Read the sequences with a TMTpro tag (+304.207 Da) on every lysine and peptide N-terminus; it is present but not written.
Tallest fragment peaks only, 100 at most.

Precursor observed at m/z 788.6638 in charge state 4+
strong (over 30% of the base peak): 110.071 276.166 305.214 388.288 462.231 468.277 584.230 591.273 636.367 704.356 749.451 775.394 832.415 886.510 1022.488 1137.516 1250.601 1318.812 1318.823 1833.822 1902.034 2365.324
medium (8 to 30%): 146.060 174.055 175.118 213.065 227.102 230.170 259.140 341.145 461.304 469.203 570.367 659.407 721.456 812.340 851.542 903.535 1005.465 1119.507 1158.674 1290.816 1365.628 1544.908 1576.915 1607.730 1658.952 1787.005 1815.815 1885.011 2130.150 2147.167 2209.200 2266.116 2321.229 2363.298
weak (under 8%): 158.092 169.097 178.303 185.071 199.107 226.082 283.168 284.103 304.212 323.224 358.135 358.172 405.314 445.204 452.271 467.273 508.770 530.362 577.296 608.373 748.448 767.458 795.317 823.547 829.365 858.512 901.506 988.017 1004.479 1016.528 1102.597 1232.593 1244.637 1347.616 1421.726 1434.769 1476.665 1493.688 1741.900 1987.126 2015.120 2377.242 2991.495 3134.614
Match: YPALHKPENQDIDW[Trp->Kynurenin]GALEGETR
Certainty: 0.90
Next best: none found
Chemical formula: C127[13C]14H217N33[15N]4O44
Calculated monoisotopic mass: 3150.6231 Da
Error: +0.9 ppm
Explained intensity: 76%
Cleavages seen: 18 of 21
Protein: Plastin-2 (Lcp1, Q61233)
Position in protein: 374-395
Fragment matches: 110.071 -> immonium H; 158.092 -> y1-NH3; 169.097 -> int PA; 175.118 -> y1; 199.107 -> int PE-CO; 227.102 -> int PE; 259.140 -> y2-NH3; 276.166 -> y2; 305.214 -> whole tag; 341.145 -> int PEN; 358.135 -> int NQD; 445.204 -> y4-NH3; 462.231 -> y4; 468.277 -> b1; 469.203 -> int PENQ; 530.362 -> int KP; 570.367 -> int HK; 584.230 -> int PENQD; 591.273 -> y5; 608.373 -> a3; 636.367 -> b3; 659.407 -> int KPE; 704.356 -> y6; 721.456 -> a4; 749.451 -> b4; 775.394 -> y7; 832.415 -> y8; 851.542 -> int PALHK; 858.512 -> a5; 886.510 -> b5; 1004.479 -> y9-H2O; 1005.465 -> y9-NH3; 1022.488 -> y9; 1119.507 -> y10-H2O; 1137.516 -> y10; 1232.593 -> y11-H2O; 1250.601 -> y11; 1290.816 -> a6; 1318.812 -> b6; 1347.616 -> y12-H2O; 1365.628 -> y12; 1476.665 -> y13-NH3; 1493.688 -> y13; 1544.908 -> b8; 1607.730 -> y14; 1658.952 -> b9; 1787.005 -> b10; 1815.815 -> y16-H2O; 1833.822 -> y16; 1885.011 -> b11-NH3; 1902.034 -> b11; 1987.126 -> a12; 2015.120 -> b12; 2130.150 -> b13; 2266.116 -> y17; 2377.242 -> b15

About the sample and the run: The sample was prepared from Mus musculus. Sample details: strain: C57BL/6J; genotype: wild type; mixed in run: ages 6, 15, 24 and 30 months. The proteins were cleaved with trypsin. Measurements were performed with Orbitrap Fusion Lumos as the instrument.